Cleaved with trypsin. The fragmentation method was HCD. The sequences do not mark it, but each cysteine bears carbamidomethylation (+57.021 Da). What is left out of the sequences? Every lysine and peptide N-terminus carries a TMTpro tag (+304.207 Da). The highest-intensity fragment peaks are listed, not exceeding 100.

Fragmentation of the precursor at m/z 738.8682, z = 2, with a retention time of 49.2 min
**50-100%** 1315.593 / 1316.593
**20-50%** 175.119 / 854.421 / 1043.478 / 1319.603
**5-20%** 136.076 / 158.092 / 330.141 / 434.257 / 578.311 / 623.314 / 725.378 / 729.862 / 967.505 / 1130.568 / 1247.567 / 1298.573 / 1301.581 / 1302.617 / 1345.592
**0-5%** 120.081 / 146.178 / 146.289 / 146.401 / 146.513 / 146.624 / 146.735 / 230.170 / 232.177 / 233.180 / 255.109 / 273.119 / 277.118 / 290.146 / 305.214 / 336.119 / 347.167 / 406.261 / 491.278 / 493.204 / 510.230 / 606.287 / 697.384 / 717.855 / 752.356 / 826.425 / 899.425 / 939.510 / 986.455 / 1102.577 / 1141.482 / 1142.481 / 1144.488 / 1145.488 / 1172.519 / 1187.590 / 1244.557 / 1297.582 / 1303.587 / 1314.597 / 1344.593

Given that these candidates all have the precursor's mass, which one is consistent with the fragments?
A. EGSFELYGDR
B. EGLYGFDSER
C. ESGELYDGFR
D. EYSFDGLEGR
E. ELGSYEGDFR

A - EGSFELYGDR. Per candidate, the matched b and y ions number 18 for A, 6 for B, 6 for C, 4 for D and 4 for E.

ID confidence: 99%
What each peak is: y1 = 175.119; y9 = 1043.478; b5 = 854.421; b9 = 1302.617; y5 = 623.314; b6 = 967.505; b1 = 434.257; imm. Y = 136.076; p-H2O 2+ = 729.862; b7 = 1130.568; b4 = 725.378; y1-NH3 = 158.092; y3-NH3 = 330.141; b3 = 578.311; y4-NH3 = 493.204; imm. F = 120.081; y3 = 347.167; y7 = 899.425; y4 = 510.230; a5 = 826.425; y8 = 986.455; y2-NH3 = 273.119; a1 = 406.261; b8 = 1187.590; cleaved tag = 305.214; b2 = 491.278; a6 = 939.510; a7 = 1102.577; YGD internal = 336.119; y6 = 752.356; y5-NH3 = 606.287; y2 = 290.146; FE internal = 277.118; a4 = 697.384